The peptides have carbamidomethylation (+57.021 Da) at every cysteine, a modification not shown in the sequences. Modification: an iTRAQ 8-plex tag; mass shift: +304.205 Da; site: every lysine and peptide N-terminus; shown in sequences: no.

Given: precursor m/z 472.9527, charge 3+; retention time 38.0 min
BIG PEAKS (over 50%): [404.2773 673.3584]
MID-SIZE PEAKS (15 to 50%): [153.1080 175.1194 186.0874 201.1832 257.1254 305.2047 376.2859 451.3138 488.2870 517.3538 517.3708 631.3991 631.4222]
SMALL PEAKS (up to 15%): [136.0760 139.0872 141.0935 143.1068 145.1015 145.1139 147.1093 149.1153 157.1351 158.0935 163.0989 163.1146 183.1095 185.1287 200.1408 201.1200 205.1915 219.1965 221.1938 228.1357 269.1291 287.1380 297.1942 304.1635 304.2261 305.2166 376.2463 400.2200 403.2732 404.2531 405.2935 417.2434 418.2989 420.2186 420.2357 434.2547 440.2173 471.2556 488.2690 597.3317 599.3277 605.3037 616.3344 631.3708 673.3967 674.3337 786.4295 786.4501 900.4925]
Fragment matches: AL-CO internal (157.1351), y1-NH3 (158.0935), y1 (175.1194), AL internal (185.1287), GQ internal (186.0874), LN-CO internal (200.1408), LN internal (228.1357), GQA internal (257.1254), y2-NH3 (287.1380), y2 (304.1635), a1 (376.2859), y3-NH3 (400.2200), b1 (404.2773), y3 (417.2434), y4-NH3 (471.2556), y4 (488.2870), b2 (517.3708), y5 (616.3344), b3 (631.3991), y6 (673.3584), y7 (786.4501), y8 (900.4925)
Peptide call: VLNLGQALER (confident)
Mods: only the fixed ones
Intensity explained: 52%
Cleavages seen: 9 of 9
Neutral mass: 1415.836 Da
Order not shown by the fragments: none

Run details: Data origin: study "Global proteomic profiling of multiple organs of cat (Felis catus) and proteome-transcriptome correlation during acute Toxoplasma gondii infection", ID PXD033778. Organism(s): Felis catus. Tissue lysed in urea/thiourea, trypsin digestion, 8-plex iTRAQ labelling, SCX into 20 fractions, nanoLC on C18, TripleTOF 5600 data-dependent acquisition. Sample details: time: 7 days post-infection. Proteins were subjected to digestion with trypsin. Acquisition instrument: TripleTOF 5600.